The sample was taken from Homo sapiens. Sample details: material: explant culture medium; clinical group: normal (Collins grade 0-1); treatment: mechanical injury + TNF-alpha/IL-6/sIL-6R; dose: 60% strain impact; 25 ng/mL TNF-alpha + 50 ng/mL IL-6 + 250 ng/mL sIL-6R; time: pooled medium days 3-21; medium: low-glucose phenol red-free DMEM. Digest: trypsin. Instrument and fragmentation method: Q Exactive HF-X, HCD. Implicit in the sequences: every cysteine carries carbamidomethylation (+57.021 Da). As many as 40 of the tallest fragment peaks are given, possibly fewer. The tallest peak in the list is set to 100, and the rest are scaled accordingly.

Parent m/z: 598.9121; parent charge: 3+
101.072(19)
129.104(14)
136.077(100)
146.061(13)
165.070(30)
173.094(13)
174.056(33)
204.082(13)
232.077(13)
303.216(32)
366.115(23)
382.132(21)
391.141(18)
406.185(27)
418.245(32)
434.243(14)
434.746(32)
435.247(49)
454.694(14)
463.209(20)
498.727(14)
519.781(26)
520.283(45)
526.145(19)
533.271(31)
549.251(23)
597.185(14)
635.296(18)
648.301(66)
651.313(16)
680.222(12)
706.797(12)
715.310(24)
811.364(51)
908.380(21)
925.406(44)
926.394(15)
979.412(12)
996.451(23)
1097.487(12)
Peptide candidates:
1) M[Oxidation]W[Dioxidation]CATTANYDDDRK - 0.90
Mods: oxidation on M1 and dioxidation on W2; Bond coverage: 11 of 13; Organism: Homo sapiens; Order not fixed by the main ion series: M1-W2, R13-K14
Peak assignments:
- y2+, 303.216
- y3+, 418.245
- y4+, 533.271
- y5+, 648.301
- y6+, 811.364
- y6++, 406.185
- y7+, 925.406
- y7++, 463.209
- y8+, 996.451
- y8++, 498.727
- y9+, 1097.487
- y9++, 549.251
- y11++, 635.296
- y12++, 715.310
- b2+, 366.115
- b3+, 526.145
- b4+, 597.185
- y1-H2O+, 129.104
- y7-NH3+, 908.380
- y7-NH3++, 454.694
- y8-NH3+, 979.412
- y12-NH3++, 706.797
- b5-H2O+, 680.222
- int. AT, 173.094
- int. CA-CO, 204.082
- int. CA, 232.077
- immonium Y, 136.077